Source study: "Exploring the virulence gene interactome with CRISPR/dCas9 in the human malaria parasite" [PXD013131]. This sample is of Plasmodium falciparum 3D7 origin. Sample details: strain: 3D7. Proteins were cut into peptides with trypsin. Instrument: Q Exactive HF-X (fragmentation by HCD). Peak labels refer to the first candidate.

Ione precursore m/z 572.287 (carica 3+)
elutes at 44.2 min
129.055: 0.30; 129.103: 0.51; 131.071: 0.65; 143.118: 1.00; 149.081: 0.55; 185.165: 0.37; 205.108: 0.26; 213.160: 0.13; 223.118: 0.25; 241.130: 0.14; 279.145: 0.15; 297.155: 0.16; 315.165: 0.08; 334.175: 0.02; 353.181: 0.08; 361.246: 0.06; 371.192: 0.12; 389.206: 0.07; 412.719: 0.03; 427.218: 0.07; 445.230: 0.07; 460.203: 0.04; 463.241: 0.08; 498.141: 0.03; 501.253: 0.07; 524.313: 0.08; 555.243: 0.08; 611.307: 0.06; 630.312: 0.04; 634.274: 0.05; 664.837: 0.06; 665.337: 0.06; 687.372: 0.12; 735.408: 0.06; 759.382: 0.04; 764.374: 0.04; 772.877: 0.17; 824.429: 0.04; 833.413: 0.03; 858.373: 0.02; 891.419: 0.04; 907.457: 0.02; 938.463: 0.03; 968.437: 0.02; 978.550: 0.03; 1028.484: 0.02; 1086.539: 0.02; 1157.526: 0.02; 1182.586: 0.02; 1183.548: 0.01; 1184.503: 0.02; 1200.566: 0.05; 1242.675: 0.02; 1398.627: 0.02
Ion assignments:
y3 361.246
y4 524.313
y5 687.372
y6 824.429
y6^2 412.719
y7 938.463
y9 1200.566
y10^2 664.837
y12^2 772.877
b6 630.312
b8 891.419
b9 1028.484
y1-18 129.103
y9-17 1183.548
y12-17^2 764.374
b7-18 759.382
a2 143.118
int. SEKD 460.203
y10^2 isotope 665.337
Suggested sequence: GISEKDFNHYYTLK [secure, 99%]
Explained intensity: 37%
Backbone bonds with an ion: 9 of 13
Protein: Merozoite surface protein 1 (MSP1, Q8I0U8)
Position in protein: 579-592
Observed mass: 1713.839 Da
Order not shown by the fragments: G1-I2, S3-E4, T12-K14